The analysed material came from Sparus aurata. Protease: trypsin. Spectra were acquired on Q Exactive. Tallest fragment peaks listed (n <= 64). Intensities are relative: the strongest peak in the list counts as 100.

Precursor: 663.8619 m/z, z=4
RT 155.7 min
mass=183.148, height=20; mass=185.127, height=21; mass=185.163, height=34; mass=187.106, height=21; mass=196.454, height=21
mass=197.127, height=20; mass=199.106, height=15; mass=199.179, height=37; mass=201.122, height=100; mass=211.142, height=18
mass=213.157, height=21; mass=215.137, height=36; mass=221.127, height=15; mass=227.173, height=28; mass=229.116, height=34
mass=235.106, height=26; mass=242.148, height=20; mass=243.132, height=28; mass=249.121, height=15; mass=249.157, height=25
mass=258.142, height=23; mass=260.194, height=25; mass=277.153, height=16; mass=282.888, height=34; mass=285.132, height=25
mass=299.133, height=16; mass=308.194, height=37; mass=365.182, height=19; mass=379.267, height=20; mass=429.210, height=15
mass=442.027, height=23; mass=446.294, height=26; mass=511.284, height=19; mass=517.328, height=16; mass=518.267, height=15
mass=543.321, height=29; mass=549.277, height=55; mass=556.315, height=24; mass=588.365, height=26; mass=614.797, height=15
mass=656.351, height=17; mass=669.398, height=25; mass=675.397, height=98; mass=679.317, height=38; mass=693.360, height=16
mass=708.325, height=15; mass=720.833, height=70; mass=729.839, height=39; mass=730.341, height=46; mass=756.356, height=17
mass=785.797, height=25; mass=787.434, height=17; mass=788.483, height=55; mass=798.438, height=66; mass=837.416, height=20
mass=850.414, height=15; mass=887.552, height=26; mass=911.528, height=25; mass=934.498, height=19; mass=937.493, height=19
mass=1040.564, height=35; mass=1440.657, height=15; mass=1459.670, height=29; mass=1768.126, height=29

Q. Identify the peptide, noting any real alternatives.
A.
#1 FHLSFHSIQMETPPLVISAASVLK [99%]

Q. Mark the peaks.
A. y4-17(2+) at 215.137, b4(2+) at 243.132, int(ASV) at 258.142, y2 at 260.194, b2 at 285.132, int(PPL) at 308.194, y4 at 446.294, y5 at 517.328, b9(2+) at 549.277, y6 at 588.365, b10(2+) at 614.797, y7 at 675.397, b11(2+) at 679.317, b12-18(2+) at 720.833, b12(2+) at 729.839, b12(2+) 13C at 730.341, y8 at 788.483, y9 at 887.552, b12-18 at 1440.657

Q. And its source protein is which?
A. proteasome endopeptidase complex (psmb12, A0A671XE38), residues 110 to 133.